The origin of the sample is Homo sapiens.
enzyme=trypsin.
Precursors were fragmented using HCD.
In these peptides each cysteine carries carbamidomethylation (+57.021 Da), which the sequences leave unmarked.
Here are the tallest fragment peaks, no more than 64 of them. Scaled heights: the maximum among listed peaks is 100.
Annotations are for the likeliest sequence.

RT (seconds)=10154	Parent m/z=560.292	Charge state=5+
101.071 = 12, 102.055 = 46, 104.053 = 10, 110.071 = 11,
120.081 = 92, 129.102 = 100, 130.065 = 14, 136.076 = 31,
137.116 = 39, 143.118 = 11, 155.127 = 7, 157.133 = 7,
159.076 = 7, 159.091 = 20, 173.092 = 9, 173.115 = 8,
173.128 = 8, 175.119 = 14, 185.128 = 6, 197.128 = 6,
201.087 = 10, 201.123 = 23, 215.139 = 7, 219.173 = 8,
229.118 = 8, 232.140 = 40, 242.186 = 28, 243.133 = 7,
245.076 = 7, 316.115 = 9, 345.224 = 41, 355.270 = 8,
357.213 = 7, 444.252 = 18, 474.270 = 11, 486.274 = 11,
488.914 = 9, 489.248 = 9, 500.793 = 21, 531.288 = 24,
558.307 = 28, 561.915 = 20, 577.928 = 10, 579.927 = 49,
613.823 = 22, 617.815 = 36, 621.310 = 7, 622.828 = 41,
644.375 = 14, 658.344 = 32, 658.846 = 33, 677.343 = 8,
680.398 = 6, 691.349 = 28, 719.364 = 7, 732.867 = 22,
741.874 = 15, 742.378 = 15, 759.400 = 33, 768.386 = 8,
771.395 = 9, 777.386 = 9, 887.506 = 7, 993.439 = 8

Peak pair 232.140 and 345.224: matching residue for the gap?
Subtraction gives 113.084, which matches the residue mass of leucine or isoleucine (L/I) (113.084).

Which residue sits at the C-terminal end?
Residue: arginine (R).

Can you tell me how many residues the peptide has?
The peptide has 24 residues.

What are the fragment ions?
120.081 immonium F, 102.055 immonium E, 622.828 y11^2+, 345.224 y3, 232.140 y2, 617.815 b10^2+, 759.400 y7, 658.846 y12^2+ iso1, 658.344 y12^2+, 691.349 b11^2+, 558.307 y10^2+, 242.186 b2, 531.288 y5, 201.123 internal IS, 732.867 b12-H2O^2+, 613.823 y11-H2O^2+, 500.793 y9^2+, 159.091 immonium W, 444.252 y8^2+, 742.378 y7-NH3, 741.874 b12^2+, 175.119 y1, 644.375 y6, 101.071 immonium Q, 474.270 y4, 110.071 immonium H, 201.087 internal AE, 173.092 internal TA, 316.115 internal AED, 777.386 b13^2+, 355.270 b3, 768.386 b13-H2O^2+, 229.118 internal DL, 173.115 y3^2+, 173.128 internal IS-CO, 245.076 internal ED, 357.213 internal DLK, 215.139 internal EI-CO, 243.133 internal EI

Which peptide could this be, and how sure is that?
LKISPEQHWDFTAEDLKDLGEIGR (prob. 99%)

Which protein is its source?
Dual specificity mitogen-activated protein kinase kinase 4 (MAP2K4, P45985), residues 87 to 110.

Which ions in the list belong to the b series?
b2, b3, b10, b11, b12 and b13.

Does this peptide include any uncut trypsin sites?
Cleavage was missed after K2 and K17, for a total of 2.